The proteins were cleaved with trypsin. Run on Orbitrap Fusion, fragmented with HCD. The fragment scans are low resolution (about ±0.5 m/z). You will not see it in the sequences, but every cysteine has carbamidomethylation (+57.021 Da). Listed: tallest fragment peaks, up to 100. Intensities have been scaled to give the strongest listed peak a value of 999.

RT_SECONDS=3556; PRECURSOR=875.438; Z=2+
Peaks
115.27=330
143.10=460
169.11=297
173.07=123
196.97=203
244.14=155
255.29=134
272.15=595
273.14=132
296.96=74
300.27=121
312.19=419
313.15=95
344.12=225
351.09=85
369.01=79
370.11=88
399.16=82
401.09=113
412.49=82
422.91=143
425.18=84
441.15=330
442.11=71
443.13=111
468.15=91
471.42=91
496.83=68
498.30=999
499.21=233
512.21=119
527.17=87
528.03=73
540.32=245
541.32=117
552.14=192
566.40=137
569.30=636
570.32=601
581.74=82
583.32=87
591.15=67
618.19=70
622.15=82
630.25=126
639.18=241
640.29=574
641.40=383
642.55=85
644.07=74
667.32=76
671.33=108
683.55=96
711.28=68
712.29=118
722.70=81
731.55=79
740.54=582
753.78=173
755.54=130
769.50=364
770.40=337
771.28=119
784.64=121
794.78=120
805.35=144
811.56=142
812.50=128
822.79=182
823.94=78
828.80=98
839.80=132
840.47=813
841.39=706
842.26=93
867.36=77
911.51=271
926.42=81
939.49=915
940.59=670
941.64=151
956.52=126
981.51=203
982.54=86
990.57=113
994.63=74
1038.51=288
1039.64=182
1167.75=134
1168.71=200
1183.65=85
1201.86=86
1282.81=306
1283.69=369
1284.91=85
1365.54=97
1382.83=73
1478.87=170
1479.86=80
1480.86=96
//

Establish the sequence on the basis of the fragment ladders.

From precursor m/z 875.438 and charge 2+, the neutral mass comes to 1748.861 Da.

Start at 19.018 (water plus a proton) and follow the y series from the C-terminus:
y? 401.09: +382.07 = an unassigned stretch
y? 498.30: +97.21 = P
y? 569.30: +71.00 = A
y? 640.29: +70.99 = A
y? 769.50: +129.21 = E
y? 840.47: +70.97 = A
y? 939.49: +99.02 = V
y? 1038.51: +99.02 = V
y? 1167.75: +129.24 = E
y? 1282.81: +115.06 = D
Subtracting the last y ion from MH+: 467.06 = an unassigned stretch

From a start of one proton (1.007), the b ions read from the N-terminal end:
b2 143.10: +142.09 = maybe A + A
b4 369.01: +225.91 = a gap (could be E + P, or L/I + L/I, in either order)
b5 468.15: +99.14 = V
b6 583.32: +115.17 = D
b7 712.29: +128.97 = E
b? 981.51: +269.22 = a gap (could be L/I + R, in either order)

Result: <gap 142.09><gap 225.91>VDEVVAEAAP<gap 382.07>, incomplete where a mass is shown.

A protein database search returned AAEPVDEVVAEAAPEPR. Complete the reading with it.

142.09 = AA (calculated 142.074)
225.91 = EP (calculated 226.095)
382.07 = EPR (calculated 382.196)
The whole peptide comes to 1748.858 Da, against 1748.861 measured.

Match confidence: 99%
Peak annotations: 401.09 = y3, 498.30 = y4, 569.30 = y5, 640.29 = y6, 769.50 = y7, 840.47 = y8, 939.49 = y9, 1038.51 = y10, 1167.75 = y11, 1282.81 = y12, 143.10 = b2, 369.01 = b4, 468.15 = b5, 583.32 = b6, 712.29 = b7, 981.51 = b10, 351.09 = b4-H2O, 244.14 = a3, 272.15 = y2 or b3, 499.21 = y4+i, 940.59 = y9+i, 982.54 = b10+i, 1039.64 = y10+i